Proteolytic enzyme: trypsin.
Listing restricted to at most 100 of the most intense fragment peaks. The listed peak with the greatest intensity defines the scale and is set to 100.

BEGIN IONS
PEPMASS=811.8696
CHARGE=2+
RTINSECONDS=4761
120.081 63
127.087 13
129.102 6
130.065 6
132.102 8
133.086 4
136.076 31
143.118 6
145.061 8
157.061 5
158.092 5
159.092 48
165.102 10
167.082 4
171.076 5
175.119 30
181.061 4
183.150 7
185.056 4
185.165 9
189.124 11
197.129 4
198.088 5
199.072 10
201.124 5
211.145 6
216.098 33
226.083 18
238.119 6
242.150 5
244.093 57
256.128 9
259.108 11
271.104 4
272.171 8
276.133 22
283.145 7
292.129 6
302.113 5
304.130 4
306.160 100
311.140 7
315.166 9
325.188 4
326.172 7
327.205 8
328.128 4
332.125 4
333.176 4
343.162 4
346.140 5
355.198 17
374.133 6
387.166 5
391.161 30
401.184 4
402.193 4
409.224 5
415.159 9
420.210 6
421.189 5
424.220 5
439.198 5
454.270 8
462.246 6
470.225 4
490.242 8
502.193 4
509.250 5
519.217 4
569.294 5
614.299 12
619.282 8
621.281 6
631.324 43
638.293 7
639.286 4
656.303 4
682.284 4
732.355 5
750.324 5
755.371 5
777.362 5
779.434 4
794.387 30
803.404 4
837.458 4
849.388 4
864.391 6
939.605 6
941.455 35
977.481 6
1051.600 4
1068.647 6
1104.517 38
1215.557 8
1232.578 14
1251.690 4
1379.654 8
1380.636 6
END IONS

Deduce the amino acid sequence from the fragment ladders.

Precursor neutral mass is 1621.725 Da (m/z 811.8696, charge state 2+).

From a start of water plus a proton (19.018), the y ions read from the C-terminal end:
y1 175.119: +156.101 = R
y2 306.160: +131.041 = M
y3 421.189: +115.029 = D
y5 631.324: +210.135 = possibly L/I + P (order not shown)
y6 794.387: +163.063 = Y
y7 941.455: +147.068 = F
y8 1104.517: +163.062 = Y
y9 1232.578: +128.061 = Q
y10 1379.654: +147.076 = F
Last y ion to whole peptide (MH+): 243.08 = possibly D + Q, or E + N (order not shown)

b series read N-terminus first; origin at a proton (1.007):
b2 244.093: +243.086 = possibly D + Q, or E + N, or G + W (order not shown)
b3 391.161: +147.068 = F
b4 519.217: +128.056 = Q
b5 682.284: +163.067 = Y

What the steps support is [243.086 Da]FQYFY[210.135 Da]DMR; they leave the rest open.

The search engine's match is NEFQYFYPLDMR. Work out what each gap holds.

243.086 = NE (calculated 243.086)
210.135 = PL (calculated 210.137)
Whole peptide: calculated 1621.724 Da, measured 1621.725.

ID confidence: firm
Peaks accounted for: 120.081 (immonium F); 136.076 (immonium Y); 158.092 (y1-NH3); 175.119 (y1); 183.150 (int(PL-CO)); 211.145 (int(PL)); 216.098 (a2); 226.083 (b2-H2O); 244.093 (b2); 276.133 (int(FQ)); 283.145 (int(YF-CO)); 292.129 (int(QY)); 306.160 (y2); 311.140 (int(YF)); 326.172 (int(PLD)); 374.133 (b3-NH3); 391.161 (b3); 421.189 (y3); 439.198 (int(FQY)); 502.193 (b4-NH3); 519.217 (b4); 614.299 (y5-NH3); 631.324 (y5); 682.284 (b5); 777.362 (y6-NH3); 794.387 (y6); 941.455 (y7); 1104.517 (y8); 1215.557 (y9-NH3); 1232.578 (y9); 1379.654 (y10)